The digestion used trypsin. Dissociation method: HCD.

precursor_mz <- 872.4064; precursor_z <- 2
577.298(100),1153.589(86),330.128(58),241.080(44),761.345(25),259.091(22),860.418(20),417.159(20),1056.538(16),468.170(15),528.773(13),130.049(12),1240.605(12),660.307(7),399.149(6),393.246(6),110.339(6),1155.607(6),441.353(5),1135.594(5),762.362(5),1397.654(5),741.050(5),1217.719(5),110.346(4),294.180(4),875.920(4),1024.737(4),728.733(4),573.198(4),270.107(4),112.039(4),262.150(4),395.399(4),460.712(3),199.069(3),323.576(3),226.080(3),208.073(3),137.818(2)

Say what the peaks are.
262.150 (y(2) +SR); 660.307 (y(6)); 761.345 (y(7) +T); 860.418 (y(8) +V); 1056.538 (y(10) +PV); 528.773 (y(10)^2); 1153.589 (y(11) +P); 577.298 (y(11)^2); 130.049 (b(1) +(ac)-S); 259.091 (b(2) +E); 330.128 (b(3) +A); 417.159 (b(4) +S); 1397.654 (y(14)-NH3); 241.080 (b(2)-H2O); 399.149 (b(4)-H2O); 294.180 (int(PPV)); 393.246 (int(PPVV))

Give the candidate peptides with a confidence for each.
(ac)-SEASSSPPVVTSSSHSR (confidence 0.99)

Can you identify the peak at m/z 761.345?
The peak at m/z 761.345 comes from y(7), that is, the last 7 residues (TSSSHSR), charge 1+.